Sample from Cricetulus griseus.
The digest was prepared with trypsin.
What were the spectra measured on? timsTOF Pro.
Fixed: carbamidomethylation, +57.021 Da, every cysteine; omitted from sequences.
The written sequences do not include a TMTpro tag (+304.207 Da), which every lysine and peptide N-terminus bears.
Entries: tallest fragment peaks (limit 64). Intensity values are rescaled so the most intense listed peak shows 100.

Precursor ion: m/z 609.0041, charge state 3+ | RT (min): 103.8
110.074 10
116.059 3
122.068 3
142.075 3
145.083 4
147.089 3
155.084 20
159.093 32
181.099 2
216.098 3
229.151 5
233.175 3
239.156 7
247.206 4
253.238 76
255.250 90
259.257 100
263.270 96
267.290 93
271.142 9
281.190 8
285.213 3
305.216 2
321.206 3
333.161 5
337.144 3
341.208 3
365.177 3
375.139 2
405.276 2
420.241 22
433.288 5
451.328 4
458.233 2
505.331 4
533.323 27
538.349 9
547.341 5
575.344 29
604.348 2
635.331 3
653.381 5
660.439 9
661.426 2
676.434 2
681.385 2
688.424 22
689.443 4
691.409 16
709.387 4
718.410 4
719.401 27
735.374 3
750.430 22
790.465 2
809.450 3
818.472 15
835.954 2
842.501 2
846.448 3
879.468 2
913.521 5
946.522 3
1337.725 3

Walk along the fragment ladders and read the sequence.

A neutral mass of 1823.990 Da follows from the precursor at m/z 609.0041 with charge 3+.

Take water plus a proton (19.018) as the start and read the y series from the C-terminus:
y2 538.349: +519.331 = a gap consistent with K(+304.21) + S
y3 653.381: +115.032 = D
y4 750.430: +97.049 = P
y5 879.468: +129.038 = E
How far from the last y ion to MH+? 945.53 = a gap, left open

b series, N-terminal residue first, counted from a proton (1.007):
b1 420.241: +419.234 = D with the terminal +304.21
b2 533.323: +113.082 = L/I
b3 719.401: +186.078 = W
b4 818.472: +99.071 = V
b5 946.522: +128.050 = Q

So far the sequence reads DLWVQEPD[519.331], with masses in place of the unread parts. Read L as L or I.

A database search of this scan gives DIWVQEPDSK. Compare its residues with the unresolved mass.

- SK(+304.21): calculated 519.334, observed 519.331
Its calculated mass is 1823.991 Da, and the precursor gives 1823.990.

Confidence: confident
Annotation: 159.093 -> Imm-W, 305.216 -> cleaved tag, 420.241 -> b1, 505.331 -> a2, 533.323 -> b2, 538.349 -> y2, 653.381 -> y3, 691.409 -> a3, 719.401 -> b3, 750.430 -> y4, 818.472 -> b4, 879.468 -> y5, 946.522 -> b5